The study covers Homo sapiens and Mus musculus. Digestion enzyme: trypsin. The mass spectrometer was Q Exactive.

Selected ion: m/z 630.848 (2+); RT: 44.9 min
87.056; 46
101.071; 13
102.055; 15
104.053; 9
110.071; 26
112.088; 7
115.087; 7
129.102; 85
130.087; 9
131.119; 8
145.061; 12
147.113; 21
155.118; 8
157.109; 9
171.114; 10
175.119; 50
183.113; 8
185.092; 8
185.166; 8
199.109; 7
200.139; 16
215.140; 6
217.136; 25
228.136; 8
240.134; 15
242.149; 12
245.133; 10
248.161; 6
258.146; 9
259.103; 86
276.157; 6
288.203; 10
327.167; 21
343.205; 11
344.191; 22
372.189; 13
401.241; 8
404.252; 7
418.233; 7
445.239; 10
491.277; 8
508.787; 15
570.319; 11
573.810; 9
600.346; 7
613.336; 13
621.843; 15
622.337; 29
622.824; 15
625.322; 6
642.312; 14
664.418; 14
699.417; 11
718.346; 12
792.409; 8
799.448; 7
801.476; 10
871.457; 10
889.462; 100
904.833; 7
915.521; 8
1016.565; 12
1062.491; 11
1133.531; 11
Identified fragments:
175.119 y1
664.418 y5
801.476 y6
401.241 y6++
915.521 y7
1016.565 y8
508.787 y8++
245.133 b2
157.109 y1-H2O
217.136 a2
621.843 precursor-H2O++
622.337 precursor-NH3++
87.056 imm N
104.053 imm M
110.071 imm H
112.088 imm R-NH3
Call: MLTNHTFIKR
Probability: 99%
Modifications: none
Chemical formula: C56H93N17O14S
Monoisotopic mass: 1259.6809 Da
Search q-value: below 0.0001
Protein: Dual specificity mitogen-activated protein kinase kinase 2 (MAP2K2, P36507)
Organism: Homo sapiens
Likely interfering peptide: SGNIPAGTTVDTK/2 at m/z 630.82, with b2 145.061, y1 147.113, y2 248.161, b3 259.103, b4 372.189, y8 792.409, y9 889.462